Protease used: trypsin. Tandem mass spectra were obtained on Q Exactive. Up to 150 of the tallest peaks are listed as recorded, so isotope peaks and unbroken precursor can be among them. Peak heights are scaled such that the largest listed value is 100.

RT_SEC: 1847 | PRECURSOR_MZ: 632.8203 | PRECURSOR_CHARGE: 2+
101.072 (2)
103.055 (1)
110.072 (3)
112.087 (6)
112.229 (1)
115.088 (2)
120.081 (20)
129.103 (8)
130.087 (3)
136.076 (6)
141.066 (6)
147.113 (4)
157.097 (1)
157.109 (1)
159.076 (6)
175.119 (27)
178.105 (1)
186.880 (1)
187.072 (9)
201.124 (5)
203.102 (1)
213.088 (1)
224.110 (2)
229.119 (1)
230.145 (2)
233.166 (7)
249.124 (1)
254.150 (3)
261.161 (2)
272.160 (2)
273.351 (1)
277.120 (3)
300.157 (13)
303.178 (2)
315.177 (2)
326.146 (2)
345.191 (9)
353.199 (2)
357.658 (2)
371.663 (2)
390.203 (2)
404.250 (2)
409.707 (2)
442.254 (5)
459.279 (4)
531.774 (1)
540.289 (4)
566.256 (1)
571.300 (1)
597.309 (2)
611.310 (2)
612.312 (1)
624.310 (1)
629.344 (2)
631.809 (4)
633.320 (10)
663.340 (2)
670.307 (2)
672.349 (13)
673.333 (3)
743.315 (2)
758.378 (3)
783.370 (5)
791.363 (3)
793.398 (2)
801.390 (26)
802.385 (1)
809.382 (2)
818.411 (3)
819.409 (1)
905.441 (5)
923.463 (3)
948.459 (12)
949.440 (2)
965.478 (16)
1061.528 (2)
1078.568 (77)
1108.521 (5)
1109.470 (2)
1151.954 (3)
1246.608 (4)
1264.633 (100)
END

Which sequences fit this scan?
ADLFETEQRR (high)

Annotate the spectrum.
parent+ 1264.63 | y8+ 1078.57 | y1+ 175.12 | y6-NH3+ 801.39 | immonium F 120.08 | y7+ 965.48 | b3+ 300.16 | y5-NH3+ 672.35 | y7-NH3+ 948.46 | y5++ 345.19 | b2+ 187.07 | int LF-CO 233.17 | immonium R-NH3 112.09 | a2+ 159.08 | y3-NH3+ 442.25 | int DL-CO 201.12 | y3+ 459.28 | y6+ 818.41 | int FE 277.12 | immonium Q 101.07 | y9++ 597.31 | y6++ 409.71 | y8-NH3+ 1061.53 | int LF 261.16 | a3+ 272.16 | int LFE 390.20 | int FE-CO 249.12 | y1-H2O+ 157.11 | y4-NH3+ 571.30 | int DL 229.12 | parent-NH3++ 624.31 | y6+ isotope 819.41

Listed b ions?
b2 and b3.

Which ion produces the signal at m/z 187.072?
m/z 187.072 is assigned as b2+, that is, the first 2 residues (AD), charge 1+.